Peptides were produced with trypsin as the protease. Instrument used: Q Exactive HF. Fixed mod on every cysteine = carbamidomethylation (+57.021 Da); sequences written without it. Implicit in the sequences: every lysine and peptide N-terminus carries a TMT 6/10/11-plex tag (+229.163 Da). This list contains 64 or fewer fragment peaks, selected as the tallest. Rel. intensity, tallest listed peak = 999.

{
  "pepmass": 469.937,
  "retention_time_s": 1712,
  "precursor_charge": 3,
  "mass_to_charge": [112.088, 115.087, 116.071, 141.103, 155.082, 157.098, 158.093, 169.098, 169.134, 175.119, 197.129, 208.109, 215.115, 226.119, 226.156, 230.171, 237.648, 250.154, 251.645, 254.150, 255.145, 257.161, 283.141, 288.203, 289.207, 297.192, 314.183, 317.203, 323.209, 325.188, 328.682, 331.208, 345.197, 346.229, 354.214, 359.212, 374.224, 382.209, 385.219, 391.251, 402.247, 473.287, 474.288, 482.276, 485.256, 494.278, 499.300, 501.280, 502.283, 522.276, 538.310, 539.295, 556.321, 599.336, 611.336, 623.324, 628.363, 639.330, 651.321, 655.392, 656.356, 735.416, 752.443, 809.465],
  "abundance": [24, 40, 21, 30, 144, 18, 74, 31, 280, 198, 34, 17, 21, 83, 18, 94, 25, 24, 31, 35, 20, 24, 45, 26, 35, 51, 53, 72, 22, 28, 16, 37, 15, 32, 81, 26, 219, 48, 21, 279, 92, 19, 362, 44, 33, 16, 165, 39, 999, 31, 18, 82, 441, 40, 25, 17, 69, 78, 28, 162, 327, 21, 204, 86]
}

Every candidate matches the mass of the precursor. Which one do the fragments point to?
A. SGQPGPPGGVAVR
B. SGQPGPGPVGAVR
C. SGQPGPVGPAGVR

C
The counts of b and y ions that match are 9 for A, 10 for B and 14 for C.

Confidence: 0.99
Fragment assignments: 502.283 (b_3), 556.321 (y_6), 474.288 (a_3), 656.356 (b_5), 169.134 (int(PV-28)), 374.224 (b_2), 752.443 (y_8), 175.119 (y_1), 499.300 (y_5), 655.392 (y_7), 155.082 (int(PG)), 230.171 (whole tag), 402.247 (y_4), 809.465 (y_9), 226.119 (int(QP)), 539.295 (y_6-17), 639.330 (b_5-17), 158.093 (y_1-17), 317.203 (b_1), 628.363 (a_5), 314.183 (y_3-17), 283.141 (int(GQP)), 482.276 (y_5-17), 599.336 (b_4), 331.208 (y_3), 254.150 (int(GPV)), 289.207 (a_1), 197.129 (int(PV)), 485.256 (b_3-17), 346.229 (a_2), 169.098 (int(PA)), 141.103 (int(PA-28)), 325.188 (int(VGPA)), 257.161 (y_2-17), 112.088 (immonium R-17), 250.154 (y_5(2+)), 735.416 (y_8-17), 385.219 (y_4-17), 157.098 (int(VG))